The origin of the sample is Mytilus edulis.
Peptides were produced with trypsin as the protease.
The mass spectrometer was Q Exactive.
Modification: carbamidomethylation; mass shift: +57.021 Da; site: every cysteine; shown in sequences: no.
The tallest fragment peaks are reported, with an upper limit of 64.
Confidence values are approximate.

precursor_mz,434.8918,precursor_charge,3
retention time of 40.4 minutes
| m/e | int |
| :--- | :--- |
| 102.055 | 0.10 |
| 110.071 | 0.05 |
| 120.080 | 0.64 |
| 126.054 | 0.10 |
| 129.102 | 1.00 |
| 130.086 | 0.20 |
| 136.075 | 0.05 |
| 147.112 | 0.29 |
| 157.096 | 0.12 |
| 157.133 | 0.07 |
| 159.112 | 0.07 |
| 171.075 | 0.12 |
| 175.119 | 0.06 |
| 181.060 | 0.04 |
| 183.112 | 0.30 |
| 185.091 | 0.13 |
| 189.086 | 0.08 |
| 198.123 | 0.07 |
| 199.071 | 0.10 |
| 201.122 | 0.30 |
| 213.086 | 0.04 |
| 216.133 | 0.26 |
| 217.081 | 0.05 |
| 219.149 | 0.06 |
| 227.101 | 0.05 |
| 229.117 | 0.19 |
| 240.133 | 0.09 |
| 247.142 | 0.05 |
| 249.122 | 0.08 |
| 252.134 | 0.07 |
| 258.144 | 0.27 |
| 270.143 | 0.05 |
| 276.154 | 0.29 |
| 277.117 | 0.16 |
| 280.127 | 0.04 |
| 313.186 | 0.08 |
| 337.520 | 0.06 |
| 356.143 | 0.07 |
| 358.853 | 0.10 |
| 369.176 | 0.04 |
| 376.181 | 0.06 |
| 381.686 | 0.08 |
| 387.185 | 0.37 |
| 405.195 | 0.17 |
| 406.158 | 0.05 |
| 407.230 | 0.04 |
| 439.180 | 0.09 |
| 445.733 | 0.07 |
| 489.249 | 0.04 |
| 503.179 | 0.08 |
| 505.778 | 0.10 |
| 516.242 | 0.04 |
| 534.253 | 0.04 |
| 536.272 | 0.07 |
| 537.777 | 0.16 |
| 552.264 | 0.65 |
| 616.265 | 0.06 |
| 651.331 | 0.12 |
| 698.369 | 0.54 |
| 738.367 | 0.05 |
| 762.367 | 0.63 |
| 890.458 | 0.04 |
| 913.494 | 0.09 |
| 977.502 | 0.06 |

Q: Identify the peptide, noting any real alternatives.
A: LDPSKPEEM[Oxidation]IK, 99%

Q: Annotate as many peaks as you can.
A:
  102.055 immonium E
  129.102 y1-H2O+
  130.086 y1-NH3+
  147.112 y1+
  201.122 a2+
  229.117 b2+
  313.186 PSK internal
  356.143 PEE internal
  358.853 y9+++
  381.686 y6++
  407.230 y3+
  445.733 y7++
  489.249 y8++
  503.179 PEEM[Oxidation] internal
  505.778 y9-CH4SO++
  536.272 y4+
  537.777 y9++
  616.265 PEEM[Oxidation]I internal
  698.369 y6-CH4SO+
  762.367 y6+
  890.458 y7+
  913.494 y8-CH4SO+